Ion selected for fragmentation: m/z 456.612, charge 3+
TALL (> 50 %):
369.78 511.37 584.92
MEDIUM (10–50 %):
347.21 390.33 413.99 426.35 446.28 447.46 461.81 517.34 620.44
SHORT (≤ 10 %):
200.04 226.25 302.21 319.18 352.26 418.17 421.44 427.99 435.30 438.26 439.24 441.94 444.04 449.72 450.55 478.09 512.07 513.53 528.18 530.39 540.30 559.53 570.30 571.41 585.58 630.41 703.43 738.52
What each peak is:
| m/z | ion |
|---|---|
| 513.53 | y_4 |
| 738.52 | y_6 |
| 369.78 | y_6²⁺ |
| 426.35 | y_7²⁺ |
| 461.81 | y_8²⁺ |
| 511.37 | y_9²⁺ |
| 584.92 | y_10²⁺ |
| 390.33 | y_10³⁺ |
| 620.44 | y_11²⁺ |
| 413.99 | y_11³⁺ |
| 347.21 | b_4 |
| 446.28 | b_5 |
| 517.34 | b_6 |
| 630.41 | b_7 |
| 319.18 | a_4 |
ID: GAAFVALPQLKPR
Conf.: medium
Could also be: GAAFVALPQIKPR (very low)
These differ only by I and L, which have the same mass.
Measured neutral mass: 1366.814 Da

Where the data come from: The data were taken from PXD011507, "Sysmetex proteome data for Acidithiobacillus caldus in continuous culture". Sample species: Acidithiobacillus caldus. The sample: strain: DSM 8584; genome: GCF_000175575.2; setting: axenic continuous culture, 38 °C; medium: Mackintosh basal salt medium with 5 mM potassium tetrathionate, pH 2.0. Enzyme used for proteolysis: trypsin. Fragmentation was carried out by CID, with LTQ Orbitrap Elite as the instrument. The fragment scans are low resolution (about ±0.5 m/z).